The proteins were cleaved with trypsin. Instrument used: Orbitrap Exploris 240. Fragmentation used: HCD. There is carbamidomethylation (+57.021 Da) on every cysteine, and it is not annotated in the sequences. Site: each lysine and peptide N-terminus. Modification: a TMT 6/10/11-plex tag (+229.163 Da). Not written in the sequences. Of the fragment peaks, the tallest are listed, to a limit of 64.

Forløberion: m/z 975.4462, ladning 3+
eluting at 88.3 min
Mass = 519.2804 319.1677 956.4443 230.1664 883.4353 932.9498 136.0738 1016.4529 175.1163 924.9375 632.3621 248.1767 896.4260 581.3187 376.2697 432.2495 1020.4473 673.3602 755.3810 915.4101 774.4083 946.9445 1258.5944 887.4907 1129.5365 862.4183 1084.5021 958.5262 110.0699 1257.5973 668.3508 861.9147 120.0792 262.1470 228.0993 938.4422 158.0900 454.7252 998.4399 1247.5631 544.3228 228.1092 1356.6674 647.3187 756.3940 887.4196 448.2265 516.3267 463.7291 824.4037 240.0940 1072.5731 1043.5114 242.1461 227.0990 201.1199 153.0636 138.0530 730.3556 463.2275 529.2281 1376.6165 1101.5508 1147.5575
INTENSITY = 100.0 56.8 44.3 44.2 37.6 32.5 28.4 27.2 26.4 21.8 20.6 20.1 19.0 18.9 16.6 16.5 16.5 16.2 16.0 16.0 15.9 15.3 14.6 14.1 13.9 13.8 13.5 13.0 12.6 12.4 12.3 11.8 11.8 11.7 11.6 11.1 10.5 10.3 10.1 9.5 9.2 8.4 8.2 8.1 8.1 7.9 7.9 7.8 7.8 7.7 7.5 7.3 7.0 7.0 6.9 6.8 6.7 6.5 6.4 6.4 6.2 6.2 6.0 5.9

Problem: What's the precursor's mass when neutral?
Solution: (m/z − 1.00728) × 3 = 2923.317 Da.

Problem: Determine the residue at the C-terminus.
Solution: The residue is arginine (R).

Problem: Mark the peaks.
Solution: y1 175.1163, y3 448.2265, y5 647.3187, y8 1020.4473, b3 581.3187, b4 668.3508, b5 755.3810, b6 915.4101, b7 1016.4529, b8 1129.5365, b9 1257.5973, b10 1356.6674, y1-NH3 158.0900, y6-CH4SO 730.3556, y8-CH4SO 956.4443, y9-CH4SO 1084.5021, y10-CH4SO 1247.5631, b7-H2O 998.4399, a6 887.4196, a8 1101.5508, imm F 120.0792, imm Y 136.0738, tag ion 230.1664, b9 isotope 1258.5944

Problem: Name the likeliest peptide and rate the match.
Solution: FGFSSCTLQVEQYQPEM(+15.99)AQCLR
Assignment confidence: 0.99

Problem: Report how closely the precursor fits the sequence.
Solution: Using the theoretical m/z of 975.4575, one obtains an error of -11.6 ppm.

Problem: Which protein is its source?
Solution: Probable proton-coupled zinc antiporter SLC30A3 (Slc30a3, P97441), residues 360 to 381.

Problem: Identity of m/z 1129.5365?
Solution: m/z 1129.5365: b8, the first 8 residues (FGFSSCTL), charge 1+.

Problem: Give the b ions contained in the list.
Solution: b3, b4, b5, b6, b7, b8, b9 and b10.